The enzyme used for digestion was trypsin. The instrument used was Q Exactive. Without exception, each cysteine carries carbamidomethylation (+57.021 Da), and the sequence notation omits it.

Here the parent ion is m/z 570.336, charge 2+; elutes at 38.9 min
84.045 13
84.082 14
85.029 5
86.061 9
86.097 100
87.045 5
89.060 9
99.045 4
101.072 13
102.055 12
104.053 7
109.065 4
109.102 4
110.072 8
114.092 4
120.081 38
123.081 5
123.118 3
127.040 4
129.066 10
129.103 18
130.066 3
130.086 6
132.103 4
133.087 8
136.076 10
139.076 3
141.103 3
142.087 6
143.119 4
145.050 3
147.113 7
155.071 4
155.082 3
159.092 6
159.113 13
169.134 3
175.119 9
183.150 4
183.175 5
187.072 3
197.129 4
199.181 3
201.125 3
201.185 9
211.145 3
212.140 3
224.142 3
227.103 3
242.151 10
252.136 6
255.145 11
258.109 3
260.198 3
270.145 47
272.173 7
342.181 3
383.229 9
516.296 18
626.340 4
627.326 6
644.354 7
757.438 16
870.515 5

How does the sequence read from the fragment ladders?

Precursor record: m/z 570.336 | charge 2+ | neutral mass 1138.657 Da.

y series from the C-terminal end, starting value H2O + H+ (19.018):
y1 175.119: +156.101 = R
y2 272.173: +97.054 = P
y4 516.296: +244.123 = a gap that may be F + P, or L/I + M (this step gives no order)
y5 644.354: +128.058 = Q
y6 757.438: +113.084 = L/I
y7 870.515: +113.077 = L/I
From: last y ion; to: whole peptide (MH+); difference: 269.15 = a gap of unknown composition

The b-ion series, read from the N-terminus, with a start of 1.007 (one proton):
b1 142.087: +141.080 = L/I with the terminal +27.99
b2 270.145: +128.058 = Q
b3 383.229: +113.084 = L/I

Putting the steps together: (+27.99)-LQLLQ<gap 244.123>PR. This is not a full sequence. Any L could be I.

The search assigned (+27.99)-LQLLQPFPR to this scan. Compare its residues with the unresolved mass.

PF weighs 244.121, for the gap of 244.123.
Whole peptide: calculated 1138.650 Da, measured 1138.657.

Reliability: high, 90%
Peak assignments: 84.045 (immonium Q-17) | 86.097 (immonium L/I) | 101.072 (immonium Q) | 114.092 (a1) | 120.081 (immonium F) | 142.087 (b1) | 175.119 (y1) | 242.151 (a2) | 252.136 (b2-18) | 255.145 (y2-17) | 270.145 (b2) | 272.173 (y2) | 342.181 (internal PFP) | 383.229 (b3) | 516.296 (y4) | 627.326 (y5-17) | 644.354 (y5) | 757.438 (y6) | 870.515 (y7)